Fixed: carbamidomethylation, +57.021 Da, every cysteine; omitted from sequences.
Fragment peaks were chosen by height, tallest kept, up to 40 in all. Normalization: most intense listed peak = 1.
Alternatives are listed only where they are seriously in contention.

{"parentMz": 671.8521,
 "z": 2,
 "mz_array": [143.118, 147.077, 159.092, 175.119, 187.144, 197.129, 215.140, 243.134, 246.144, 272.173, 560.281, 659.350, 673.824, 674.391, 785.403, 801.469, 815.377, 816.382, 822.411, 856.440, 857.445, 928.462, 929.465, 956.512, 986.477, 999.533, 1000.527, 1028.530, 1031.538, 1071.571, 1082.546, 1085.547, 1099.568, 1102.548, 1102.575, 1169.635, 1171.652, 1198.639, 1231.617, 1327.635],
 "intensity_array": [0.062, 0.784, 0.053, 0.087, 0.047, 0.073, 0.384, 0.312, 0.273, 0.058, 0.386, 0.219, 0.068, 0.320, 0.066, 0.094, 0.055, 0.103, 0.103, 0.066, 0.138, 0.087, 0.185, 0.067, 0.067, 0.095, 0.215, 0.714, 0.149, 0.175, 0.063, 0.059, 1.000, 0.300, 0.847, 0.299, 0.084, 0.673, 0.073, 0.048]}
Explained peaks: 147.077 y1 | 215.140 a2 | 243.134 b2 | 246.144 y2 | 1082.546 y10-18
Sequences that fit:
* LEANDDRIVAVQ - highly likely, 90%
PTMs: none; Chemical formula: C56H95N17O21; Error: +0.6 ppm; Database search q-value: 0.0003; Protein match: Chaperone protein ClpB (clpB, A0A7H8UE04); Species: Enterobacter cloacae; Residues whose order the peaks leave open: L1-E2, A3-A10

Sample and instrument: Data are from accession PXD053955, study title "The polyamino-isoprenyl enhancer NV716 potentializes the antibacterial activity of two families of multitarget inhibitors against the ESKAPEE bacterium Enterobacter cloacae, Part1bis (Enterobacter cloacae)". In terms of species, the sample is from Enterobacter cloacae. Conditions of this sample: strain: ATCC 23355; material: cell lysate; extract: streptavidin enrichment of click-labelled proteins. Digestion of the proteins employed trypsin. Source instrument: Q Exactive Plus. Charge deconvolution was applied to those fragments whose charge was readable.